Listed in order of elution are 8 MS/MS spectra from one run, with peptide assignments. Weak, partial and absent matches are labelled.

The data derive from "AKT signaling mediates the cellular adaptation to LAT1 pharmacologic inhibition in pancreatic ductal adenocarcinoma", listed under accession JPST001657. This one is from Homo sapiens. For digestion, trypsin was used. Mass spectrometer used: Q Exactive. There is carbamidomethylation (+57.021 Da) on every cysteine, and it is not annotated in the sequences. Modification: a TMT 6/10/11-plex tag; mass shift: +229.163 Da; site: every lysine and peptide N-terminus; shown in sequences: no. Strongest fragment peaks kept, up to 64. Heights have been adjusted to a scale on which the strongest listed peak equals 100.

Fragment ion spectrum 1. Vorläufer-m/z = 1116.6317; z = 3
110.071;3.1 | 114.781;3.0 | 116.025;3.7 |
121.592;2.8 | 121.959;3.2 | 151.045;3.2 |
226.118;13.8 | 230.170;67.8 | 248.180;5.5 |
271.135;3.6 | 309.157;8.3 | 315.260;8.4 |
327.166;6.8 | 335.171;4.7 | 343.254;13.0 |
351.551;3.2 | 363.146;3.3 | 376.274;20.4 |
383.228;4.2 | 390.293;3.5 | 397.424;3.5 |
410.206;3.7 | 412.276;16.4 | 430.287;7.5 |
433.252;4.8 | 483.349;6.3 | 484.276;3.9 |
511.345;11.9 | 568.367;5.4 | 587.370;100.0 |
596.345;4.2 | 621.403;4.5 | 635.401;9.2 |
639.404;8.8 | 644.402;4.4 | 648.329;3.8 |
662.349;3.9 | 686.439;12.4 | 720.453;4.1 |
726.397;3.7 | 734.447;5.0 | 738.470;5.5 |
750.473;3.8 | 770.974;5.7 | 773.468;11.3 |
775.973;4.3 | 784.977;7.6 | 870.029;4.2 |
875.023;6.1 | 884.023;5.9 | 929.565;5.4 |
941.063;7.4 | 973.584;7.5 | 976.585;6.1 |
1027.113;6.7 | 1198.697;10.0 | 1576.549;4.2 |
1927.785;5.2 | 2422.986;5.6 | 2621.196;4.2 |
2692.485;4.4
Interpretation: LS[Phospho]VGAVSSKPTTPTIATPQTVSVPNK
Estimated probability: 0.99
Identified fragments: 587.370 [y3], 230.170 [cleaved tag], 376.274 [y1], 412.276 [b2-98], 226.118 [PQ internal], 343.254 [b1], 686.439 [y4], 511.345 [b3-98], 773.468 [y5], 1198.697 [y9], 635.401 [b9-98(2+)], 639.404 [b5-98], 315.260 [a1], 309.157 [TPQ-18 internal], 784.977 [b12-98(2+)], 973.584 [y7], 327.166 [TPQ internal], 884.023 [b14-98(2+)], 738.470 [b6-98], 568.367 [b4-98], 734.447 [b11-98(2+)], 383.228 [PTIA internal], 484.276 [PTIAT internal], 648.329 [b4-18]

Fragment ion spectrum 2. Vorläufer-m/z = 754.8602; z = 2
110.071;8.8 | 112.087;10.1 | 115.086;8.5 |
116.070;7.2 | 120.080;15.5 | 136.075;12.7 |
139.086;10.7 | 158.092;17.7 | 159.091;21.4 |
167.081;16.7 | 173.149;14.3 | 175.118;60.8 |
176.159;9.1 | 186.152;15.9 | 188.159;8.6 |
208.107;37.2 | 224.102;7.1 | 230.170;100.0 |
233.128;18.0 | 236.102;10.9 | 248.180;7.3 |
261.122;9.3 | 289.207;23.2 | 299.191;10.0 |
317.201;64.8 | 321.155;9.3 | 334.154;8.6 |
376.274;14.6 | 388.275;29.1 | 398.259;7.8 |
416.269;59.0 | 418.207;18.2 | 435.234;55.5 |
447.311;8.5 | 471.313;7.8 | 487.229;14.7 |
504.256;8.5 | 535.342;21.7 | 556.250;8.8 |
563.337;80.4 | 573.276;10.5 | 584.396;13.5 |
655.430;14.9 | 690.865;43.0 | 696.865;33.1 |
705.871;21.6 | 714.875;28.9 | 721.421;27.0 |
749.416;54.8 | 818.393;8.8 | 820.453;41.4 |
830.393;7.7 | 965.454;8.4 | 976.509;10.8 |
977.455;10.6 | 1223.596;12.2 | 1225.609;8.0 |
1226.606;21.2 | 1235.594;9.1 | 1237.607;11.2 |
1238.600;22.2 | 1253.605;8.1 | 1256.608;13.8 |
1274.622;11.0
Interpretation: SVFWASS[Phospho]PYR
Estimated probability: 0.98
Identified fragments: 230.170 [cleaved tag], 563.337 [b3], 317.201 [b1], 175.118 [y1], 416.269 [b2], 435.234 [y3], 749.416 [b4], 820.453 [b5], 388.275 [a2], 721.421 [a4], 289.207 [a1], 535.342 [a3], 705.871 [precursor-98(2+)], 159.091 [Imm-W], 418.207 [y3-17], 233.128 [PY-28 internal], 158.092 [y1-17], 120.080 [Imm-F], 136.075 [Imm-Y], 976.509 [b7-98], 112.087 [Imm-R-17], 321.155 [y2-17], 261.122 [PY internal], 334.154 [FW internal], 504.256 [y4-98], 398.259 [b2-18]

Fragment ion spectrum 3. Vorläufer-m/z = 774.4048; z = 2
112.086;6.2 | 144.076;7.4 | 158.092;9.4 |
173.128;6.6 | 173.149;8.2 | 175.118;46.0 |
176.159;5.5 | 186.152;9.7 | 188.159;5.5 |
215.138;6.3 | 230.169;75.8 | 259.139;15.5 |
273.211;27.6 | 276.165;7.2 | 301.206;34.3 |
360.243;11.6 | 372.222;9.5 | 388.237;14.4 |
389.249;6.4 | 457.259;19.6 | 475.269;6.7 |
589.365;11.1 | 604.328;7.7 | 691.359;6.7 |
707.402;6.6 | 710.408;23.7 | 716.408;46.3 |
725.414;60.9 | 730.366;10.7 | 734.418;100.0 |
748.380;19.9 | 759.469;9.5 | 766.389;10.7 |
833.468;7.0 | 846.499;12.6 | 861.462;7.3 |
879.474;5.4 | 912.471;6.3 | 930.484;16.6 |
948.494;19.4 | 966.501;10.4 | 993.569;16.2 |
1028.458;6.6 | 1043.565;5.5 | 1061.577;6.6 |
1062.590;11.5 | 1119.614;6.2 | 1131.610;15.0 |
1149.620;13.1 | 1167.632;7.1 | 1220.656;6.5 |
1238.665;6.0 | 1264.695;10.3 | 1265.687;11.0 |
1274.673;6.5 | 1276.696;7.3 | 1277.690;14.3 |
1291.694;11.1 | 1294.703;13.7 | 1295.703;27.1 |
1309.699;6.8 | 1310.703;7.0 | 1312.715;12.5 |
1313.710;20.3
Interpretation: ASS[Phospho]FSGISILTR
Estimated probability: 0.98
Identified fragments: 230.169 [cleaved tag], 725.414 [precursor-98(2+)], 175.118 [y1], 301.206 [b1], 273.211 [a1], 748.380 [b6-98], 457.259 [b3-98], 948.494 [b8-98], 993.569 [y9], 259.139 [y2-17], 388.237 [b2], 1149.620 [y11-98], 846.499 [y8], 360.243 [a2], 1062.590 [y10-98], 589.365 [y5], 372.222 [y3-17], 759.469 [y7], 158.092 [y1-17], 604.328 [b4-98], 861.462 [b7-98], 276.165 [y2], 691.359 [b5-98], 1028.458 [b8-18], 1061.577 [b9-98], 389.249 [y3], 215.138 [LT internal], 112.086 [Imm-R-17]

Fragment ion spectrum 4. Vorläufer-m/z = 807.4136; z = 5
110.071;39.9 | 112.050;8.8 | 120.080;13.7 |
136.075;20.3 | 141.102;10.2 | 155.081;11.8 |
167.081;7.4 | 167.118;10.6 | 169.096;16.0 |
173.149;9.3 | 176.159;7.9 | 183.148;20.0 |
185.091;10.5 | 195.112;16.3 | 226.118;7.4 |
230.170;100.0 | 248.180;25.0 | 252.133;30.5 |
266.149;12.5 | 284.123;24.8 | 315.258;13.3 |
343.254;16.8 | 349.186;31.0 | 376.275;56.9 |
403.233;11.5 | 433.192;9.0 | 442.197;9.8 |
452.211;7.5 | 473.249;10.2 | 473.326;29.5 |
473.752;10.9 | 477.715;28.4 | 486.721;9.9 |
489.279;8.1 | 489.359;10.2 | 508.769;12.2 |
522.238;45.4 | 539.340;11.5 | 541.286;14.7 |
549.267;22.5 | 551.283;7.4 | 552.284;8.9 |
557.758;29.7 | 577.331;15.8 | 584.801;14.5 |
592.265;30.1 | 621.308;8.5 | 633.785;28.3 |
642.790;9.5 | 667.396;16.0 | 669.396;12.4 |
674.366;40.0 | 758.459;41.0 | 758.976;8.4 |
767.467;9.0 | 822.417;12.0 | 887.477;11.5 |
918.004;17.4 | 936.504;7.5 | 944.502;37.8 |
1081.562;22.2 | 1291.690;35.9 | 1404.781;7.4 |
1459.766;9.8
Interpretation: RSSSS[Phospho]SAAASTPPPGPPAPADPLGYLPLHGGYQYK
Estimated probability: 0.20
Next best: RSSSSS[Phospho]AAASTPPPGPPAPADPLGYLPLHGGYQYK (prob. 0.20); RSSS[Phospho]SSAAASTPPPGPPAPADPLGYLPLHGGYQYK (prob. 0.20); RSS[Phospho]SSSAAASTPPPGPPAPADPLGYLPLHGGYQYK (prob. 0.15)
These differ only in where the modification sits.
Identified fragments for the first candidate: 230.170 [cleaved tag], 376.275 [y1], 522.238 [b8(2+)], 674.366 [y16(3+)], 110.071 [Imm-H], 944.502 [y6], 1291.690 [y9], 349.186 [PPPG internal], 252.133 [PPG internal], 592.265 [b10-18(2+)], 557.758 [b9(2+)], 477.715 [b7-18(2+)], 284.123 [PAD internal], 549.267 [PPAPAD internal], 1081.562 [y7], 136.075 [Imm-Y], 918.004 [y14(2+)], 195.112 [PP internal], 169.096 [PA internal], 667.396 [y3], 541.286 [y7(2+)], 266.149 [PPA internal], 508.769 [b9-98(2+)], 155.081 [PG internal], 539.340 [y2], 887.477 [y5], 473.752 [b8-98(2+) iso1], 167.118 [PP-28 internal], 141.102 [PA-28 internal], 473.249 [b8-98(2+)], 486.721 [b7(2+)], 442.197 [b6-18(2+)], 642.790 [b11-18(2+)], 552.284 [b10-98(2+)], 452.211 [PAPAD internal], 551.283 [PADPLG internal], 1404.781 [y10]

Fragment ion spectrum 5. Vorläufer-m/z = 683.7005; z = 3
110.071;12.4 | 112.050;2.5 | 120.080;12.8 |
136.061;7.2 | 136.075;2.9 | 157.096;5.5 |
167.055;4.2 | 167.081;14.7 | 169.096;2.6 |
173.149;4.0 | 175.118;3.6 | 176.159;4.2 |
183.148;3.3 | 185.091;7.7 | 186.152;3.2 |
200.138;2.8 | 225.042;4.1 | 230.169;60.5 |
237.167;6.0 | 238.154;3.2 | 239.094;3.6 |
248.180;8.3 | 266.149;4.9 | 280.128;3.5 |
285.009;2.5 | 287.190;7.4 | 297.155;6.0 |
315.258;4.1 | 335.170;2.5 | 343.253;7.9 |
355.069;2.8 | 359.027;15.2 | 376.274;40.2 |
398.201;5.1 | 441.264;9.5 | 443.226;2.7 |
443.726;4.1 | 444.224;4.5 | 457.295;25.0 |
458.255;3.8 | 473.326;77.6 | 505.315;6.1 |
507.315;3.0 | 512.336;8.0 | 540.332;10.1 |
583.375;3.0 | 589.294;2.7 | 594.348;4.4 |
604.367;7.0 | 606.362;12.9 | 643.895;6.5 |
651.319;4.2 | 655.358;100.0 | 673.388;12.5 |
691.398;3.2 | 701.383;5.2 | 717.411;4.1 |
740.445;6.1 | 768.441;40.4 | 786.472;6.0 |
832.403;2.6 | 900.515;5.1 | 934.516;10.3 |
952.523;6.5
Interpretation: GPGVDLPSVNLS[Phospho]MPK
Estimated probability: 0.99
Identified fragments: 655.358 [b5], 473.326 [y2], 230.169 [cleaved tag], 768.441 [b6], 376.274 [y1], 167.081 [PS-18 internal], 673.388 [y4-98], 934.516 [b8-18], 540.332 [b4], 441.264 [b3], 512.336 [a4], 185.091 [PS internal], 287.190 [b1], 604.367 [y3], 952.523 [b8], 740.445 [a6], 237.167 [y2(2+)], 786.472 [y5-98], 157.096 [GV internal], 900.515 [y6-98], 398.201 [PSVN internal]

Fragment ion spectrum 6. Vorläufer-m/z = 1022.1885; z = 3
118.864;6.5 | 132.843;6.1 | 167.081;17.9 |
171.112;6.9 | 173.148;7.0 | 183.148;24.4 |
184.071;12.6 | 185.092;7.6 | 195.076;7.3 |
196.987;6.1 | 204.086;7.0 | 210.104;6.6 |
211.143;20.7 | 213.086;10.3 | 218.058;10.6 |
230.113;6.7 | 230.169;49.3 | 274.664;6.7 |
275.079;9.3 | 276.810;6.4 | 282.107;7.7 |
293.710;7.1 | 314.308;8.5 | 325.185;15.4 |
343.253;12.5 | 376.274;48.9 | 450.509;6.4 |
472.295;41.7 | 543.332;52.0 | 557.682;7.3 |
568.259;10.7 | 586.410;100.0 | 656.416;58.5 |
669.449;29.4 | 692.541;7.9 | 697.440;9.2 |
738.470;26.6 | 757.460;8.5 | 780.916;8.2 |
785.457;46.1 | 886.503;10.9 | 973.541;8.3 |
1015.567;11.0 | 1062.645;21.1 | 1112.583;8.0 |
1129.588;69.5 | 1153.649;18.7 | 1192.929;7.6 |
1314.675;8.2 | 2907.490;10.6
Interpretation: LEAIETQDPSLGCGLPLNCT[Phospho]PIK
Estimated probability: 0.99
Identified fragments: 586.410 [y3], 1129.588 [b8], 656.416 [b4], 543.332 [b3], 230.169 [cleaved tag], 376.274 [y1], 785.457 [b5], 472.295 [b2], 669.449 [y4-98], 183.148 [LP-28 internal], 211.143 [LP internal], 1153.649 [y8-98], 167.081 [PS-18 internal], 325.185 [PLN internal], 343.253 [b1], 886.503 [b6], 218.058 [GC internal], 213.086 [DP internal], 275.079 [NC internal], 757.460 [a5], 185.092 [PS internal], 293.710 [y3(2+)], 171.112 [LG internal], 230.113 [TQ internal]

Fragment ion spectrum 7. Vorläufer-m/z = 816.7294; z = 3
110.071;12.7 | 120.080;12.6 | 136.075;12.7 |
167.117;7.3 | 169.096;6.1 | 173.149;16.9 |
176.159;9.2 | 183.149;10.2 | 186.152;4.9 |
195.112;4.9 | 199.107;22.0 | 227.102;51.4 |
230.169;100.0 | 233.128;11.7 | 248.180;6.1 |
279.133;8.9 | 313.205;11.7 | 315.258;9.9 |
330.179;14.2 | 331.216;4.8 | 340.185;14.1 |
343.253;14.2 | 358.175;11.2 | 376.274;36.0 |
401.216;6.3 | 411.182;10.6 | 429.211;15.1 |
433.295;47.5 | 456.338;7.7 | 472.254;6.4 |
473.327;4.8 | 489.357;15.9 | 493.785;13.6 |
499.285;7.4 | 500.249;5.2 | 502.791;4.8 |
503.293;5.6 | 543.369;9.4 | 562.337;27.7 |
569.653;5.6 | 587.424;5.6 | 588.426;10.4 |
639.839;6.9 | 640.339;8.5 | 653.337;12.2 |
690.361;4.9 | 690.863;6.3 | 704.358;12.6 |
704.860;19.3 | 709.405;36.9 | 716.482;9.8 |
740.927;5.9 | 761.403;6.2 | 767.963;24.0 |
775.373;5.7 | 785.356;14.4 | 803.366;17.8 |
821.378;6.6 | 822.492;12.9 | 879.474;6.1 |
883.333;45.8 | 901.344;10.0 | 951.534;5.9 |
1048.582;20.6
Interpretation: T[Phospho]WCGSPPYAAPELFEGK
Estimated probability: 0.50
Next best: TWCGS[Phospho]PPYAAPELFEGK (prob. 0.45)
These differ only in where the modification sits.
Identified fragments for the first candidate: 230.169 [cleaved tag], 433.295 [y2], 883.333 [b5-18], 709.405 [y4], 376.274 [y1], 562.337 [y3], 1048.582 [y7], 803.366 [b5-98], 429.211 [PPYA internal], 340.185 [PEL internal], 822.492 [y5], 136.075 [Imm-Y], 120.080 [Imm-F], 358.175 [PPY internal], 411.182 [b1], 901.344 [b5], 499.285 [b2-98], 951.534 [y6], 500.249 [PPYAA internal]

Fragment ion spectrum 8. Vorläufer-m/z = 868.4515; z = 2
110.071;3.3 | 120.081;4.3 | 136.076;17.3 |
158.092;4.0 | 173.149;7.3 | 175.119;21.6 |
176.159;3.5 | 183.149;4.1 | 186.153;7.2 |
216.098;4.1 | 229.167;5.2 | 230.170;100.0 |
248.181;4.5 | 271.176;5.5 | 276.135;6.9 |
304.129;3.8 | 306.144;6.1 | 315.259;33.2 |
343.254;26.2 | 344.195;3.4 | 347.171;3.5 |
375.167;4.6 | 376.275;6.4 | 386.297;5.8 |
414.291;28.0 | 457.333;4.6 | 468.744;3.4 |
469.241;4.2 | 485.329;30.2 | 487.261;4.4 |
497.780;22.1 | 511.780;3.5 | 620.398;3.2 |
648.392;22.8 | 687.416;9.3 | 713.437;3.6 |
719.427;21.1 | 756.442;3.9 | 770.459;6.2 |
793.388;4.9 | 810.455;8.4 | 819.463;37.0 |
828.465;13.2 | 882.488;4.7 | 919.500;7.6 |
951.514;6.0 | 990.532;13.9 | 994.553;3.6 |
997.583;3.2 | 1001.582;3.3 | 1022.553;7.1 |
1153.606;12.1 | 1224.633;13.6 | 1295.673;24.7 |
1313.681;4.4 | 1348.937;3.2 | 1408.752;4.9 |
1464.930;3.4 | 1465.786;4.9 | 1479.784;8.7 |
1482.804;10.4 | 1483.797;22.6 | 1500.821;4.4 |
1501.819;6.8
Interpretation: IAAYAYS[Phospho]ALSQIR
Estimated probability: 0.99
Identified fragments: 230.170 [cleaved tag], 819.463 [precursor-98(2+)], 315.259 [a1], 485.329 [b3], 414.291 [b2], 343.254 [b1], 1295.673 [y12-98], 648.392 [b4], 175.119 [y1], 719.427 [b5], 136.076 [Imm-Y], 990.532 [y9-98], 1224.633 [y11-98], 1153.606 [y10-98], 687.416 [y6], 919.500 [y8-98], 1022.553 [b8-98], 306.144 [AAY internal], 951.514 [b7-98], 386.297 [a2], 271.176 [y2-17], 882.488 [b6], 457.333 [a3], 216.098 [SQ internal], 158.092 [y1-17], 756.442 [y7-98], 620.398 [a4]